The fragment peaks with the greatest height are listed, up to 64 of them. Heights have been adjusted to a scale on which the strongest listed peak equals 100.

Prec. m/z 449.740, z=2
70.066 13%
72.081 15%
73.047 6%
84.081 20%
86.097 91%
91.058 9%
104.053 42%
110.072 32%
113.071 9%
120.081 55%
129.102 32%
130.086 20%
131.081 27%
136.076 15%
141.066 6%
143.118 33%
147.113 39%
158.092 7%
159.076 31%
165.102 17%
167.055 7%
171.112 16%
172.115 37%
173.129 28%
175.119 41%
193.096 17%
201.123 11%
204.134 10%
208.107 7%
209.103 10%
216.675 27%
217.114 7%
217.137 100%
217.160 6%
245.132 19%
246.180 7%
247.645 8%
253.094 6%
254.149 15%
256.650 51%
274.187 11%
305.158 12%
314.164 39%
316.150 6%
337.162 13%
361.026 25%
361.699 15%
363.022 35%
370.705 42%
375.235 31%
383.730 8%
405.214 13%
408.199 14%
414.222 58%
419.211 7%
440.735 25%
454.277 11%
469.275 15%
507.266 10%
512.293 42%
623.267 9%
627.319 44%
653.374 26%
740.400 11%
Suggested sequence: ASLDHTVR 99%
Mods: none
Elemental formula: C37H63N13O13
Calculated monoisotopic mass: 897.4668 Da
Share of listed intensity explained: 49%
Bond coverage: 7 of 7
Protein: Peroxisomal bifunctional enzyme (Ehhadh, Q9DBM2)
Location: 39-46
Protein's organism: Mus musculus
Precursor neutral mass: 897.465 Da
Order taken from the database: none
Peak annotations:
- imm(L/I), 86.097
- y7 2+, 414.222
- y4 2+, 256.650
- y5, 627.319
- y6 2+, 370.705
- y4, 512.293
- y1, 175.119
- y5 2+, 314.164
- imm(H), 110.072
- y3, 375.235
- b2, 159.076
- int. SL-CO, 173.129
- a2, 131.081
- p-H2O 2+, 440.735
- b3-H2O, 254.149
- y6-H2O 2+, 361.699
- imm(V), 72.081
- y7-H2O 2+, 405.214
- y5-H2O 2+, 305.158
- y6, 740.400
- int. SL, 201.123
- y2, 274.187
- y4-H2O 2+, 247.645
- y1-NH3, 158.092
- b2-H2O, 141.066
- int. SLD, 316.150
- int. DH, 253.094

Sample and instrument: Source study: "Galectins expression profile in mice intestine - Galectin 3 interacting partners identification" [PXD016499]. The biological material was derived from Mus musculus. Experimental condition: strain: C57BL/6; material: jejunum enterocytes. The digestion used trypsin. Fragmentation was done with HCD.